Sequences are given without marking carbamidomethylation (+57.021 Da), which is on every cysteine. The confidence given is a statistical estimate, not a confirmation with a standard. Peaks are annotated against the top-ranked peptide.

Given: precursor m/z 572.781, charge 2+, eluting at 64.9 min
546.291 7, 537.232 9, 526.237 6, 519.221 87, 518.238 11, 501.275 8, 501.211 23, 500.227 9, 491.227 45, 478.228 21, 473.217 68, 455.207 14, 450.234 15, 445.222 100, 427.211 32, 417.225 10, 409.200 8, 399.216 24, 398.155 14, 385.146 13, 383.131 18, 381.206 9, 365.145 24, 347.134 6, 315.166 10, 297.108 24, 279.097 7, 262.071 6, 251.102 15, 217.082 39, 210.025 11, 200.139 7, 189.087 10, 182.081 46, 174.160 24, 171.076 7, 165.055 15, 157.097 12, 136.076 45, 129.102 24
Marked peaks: 182.081 y1, 297.108 y2, 398.155 y3, 251.102 b2, 365.145 b3, 478.228 b4, 279.097 y2-H2O, 347.134 b3-H2O, 450.234 a4, 315.166 internal SNL, 136.076 immonium Y
Ranked matches:
- YSNLLGVTDY - toss-up, 50%
- YSNLIGVTDY - toss-up, 50%
I/L variants: identical fragment masses.
Measured neutral mass: 1143.547 Da

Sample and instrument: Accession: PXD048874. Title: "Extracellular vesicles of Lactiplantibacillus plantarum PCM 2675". EVs from cells on MRS agar by differential centrifugation; 20 µg protein in SDS Tris buffer, sonicated, TCA precipitated, Trypsin/Lys-C digested; nanoLC (UltiMate 3000) with Q Exactive HF, data-dependent MS/MS. enzyme=trypsin. Instrument = Q Exactive HF.